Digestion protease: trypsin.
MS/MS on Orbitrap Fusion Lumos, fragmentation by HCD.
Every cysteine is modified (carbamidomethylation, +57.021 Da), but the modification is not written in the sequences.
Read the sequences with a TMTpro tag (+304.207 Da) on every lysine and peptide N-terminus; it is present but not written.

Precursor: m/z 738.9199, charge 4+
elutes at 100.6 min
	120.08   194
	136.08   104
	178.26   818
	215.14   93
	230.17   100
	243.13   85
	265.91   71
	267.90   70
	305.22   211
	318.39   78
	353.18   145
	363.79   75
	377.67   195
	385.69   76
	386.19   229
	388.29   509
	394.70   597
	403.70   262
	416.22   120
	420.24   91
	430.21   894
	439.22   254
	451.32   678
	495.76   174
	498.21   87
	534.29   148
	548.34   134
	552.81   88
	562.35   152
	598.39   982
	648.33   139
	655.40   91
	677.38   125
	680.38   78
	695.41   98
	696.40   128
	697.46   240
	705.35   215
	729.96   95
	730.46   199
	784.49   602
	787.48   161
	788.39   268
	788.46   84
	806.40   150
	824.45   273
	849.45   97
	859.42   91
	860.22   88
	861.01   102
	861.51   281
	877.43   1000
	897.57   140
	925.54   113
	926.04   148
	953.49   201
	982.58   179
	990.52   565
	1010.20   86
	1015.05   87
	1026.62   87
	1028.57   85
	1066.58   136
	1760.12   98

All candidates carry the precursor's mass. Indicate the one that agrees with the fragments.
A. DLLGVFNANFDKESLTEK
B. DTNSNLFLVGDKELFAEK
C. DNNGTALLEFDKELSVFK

C. b and y ions matched: 2 for A, 2 for B and 17 for C.

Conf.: 0.99
Peaks accounted for: 120.08 -> imm. F, 215.14 -> internal-LE-CO, 243.13 -> internal-LE, 305.22 -> whole tag, 420.24 -> b(1), 451.32 -> y(1), 534.29 -> b(2), 548.34 -> internal-DK, 562.35 -> internal-KE, 598.39 -> y(2), 648.33 -> b(3), 677.38 -> internal-DKE, 695.41 -> internal-FDK, 697.46 -> y(3), 705.35 -> b(4), 729.96 -> y(7)++, 784.49 -> y(4), 787.48 -> y(8)++, 788.39 -> b(5)-H2O, 806.40 -> b(5), 824.45 -> internal-EFDK, 859.42 -> b(6)-H2O, 861.01 -> y(9)++, 877.43 -> b(6), 897.57 -> y(5), 925.54 -> y(10)++, 926.04 -> y(10)++ 13C, 990.52 -> b(7), 1026.62 -> y(6)